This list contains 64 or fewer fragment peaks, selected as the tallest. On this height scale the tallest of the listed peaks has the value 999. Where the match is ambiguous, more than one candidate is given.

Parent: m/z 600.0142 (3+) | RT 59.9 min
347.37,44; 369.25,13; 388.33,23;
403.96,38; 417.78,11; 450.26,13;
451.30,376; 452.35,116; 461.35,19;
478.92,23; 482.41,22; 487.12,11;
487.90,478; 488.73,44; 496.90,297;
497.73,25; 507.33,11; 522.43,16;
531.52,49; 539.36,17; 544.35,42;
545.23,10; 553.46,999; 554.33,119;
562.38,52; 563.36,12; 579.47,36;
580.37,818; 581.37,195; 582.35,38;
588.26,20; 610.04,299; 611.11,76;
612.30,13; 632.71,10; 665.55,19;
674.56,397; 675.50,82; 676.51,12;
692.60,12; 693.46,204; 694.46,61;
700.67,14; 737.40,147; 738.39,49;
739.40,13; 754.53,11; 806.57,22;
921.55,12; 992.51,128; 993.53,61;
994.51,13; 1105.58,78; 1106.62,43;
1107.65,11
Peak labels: 347.37 (y3++); 403.96 (y4++); 451.30 (y1); 452.35 (y1 M+1); 487.90 (b7-H2O++); 496.90 (b7++); 531.52 (y7++); 544.35 (b8-H2O++); 553.46 (b8++); 562.38 (y2-H2O); 563.36 (y2-H2O M+1); 580.37 (y2); 581.37 (y2 M+1); 610.04 (b9++); 674.56 (b10++); 693.46 (y3); 694.46 (y3 M+1); 737.40 (b4); 738.39 (b4 M+1); 806.57 (y4); 992.51 (b7); 993.53 (b7 M+1); 1105.58 (b8); 1106.62 (b8 M+1)
Possible sequences: {"[TMTpro]-AMTEPSALIEK[TMTpro]": "99%"}
Elemental formula: C67[13C]14H138N14[15N]4O24S | Calculated mass: 1797.0203 Da | Mass error: +0.3 ppm | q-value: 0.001 | Organism: Homo sapiens | Measured neutral mass: 1797.021 Da | Order not fixed by the main ion series: A1-E4, P5-A7

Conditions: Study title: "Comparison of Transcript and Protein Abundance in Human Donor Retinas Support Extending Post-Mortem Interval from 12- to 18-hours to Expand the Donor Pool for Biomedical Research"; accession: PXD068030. Sample organism: Homo sapiens. Recorded for this sample: material: retina (macular punch inferior to fovea); mixed in multiplex: post-mortem interval 12 h and 18 h, 7 donors; fraction: high pH fraction 27% acetonitrile. Digested with trypsin. Instrument = Orbitrap Eclipse; fragmentation = CID. The fragment scans are low resolution (about ±0.5 m/z).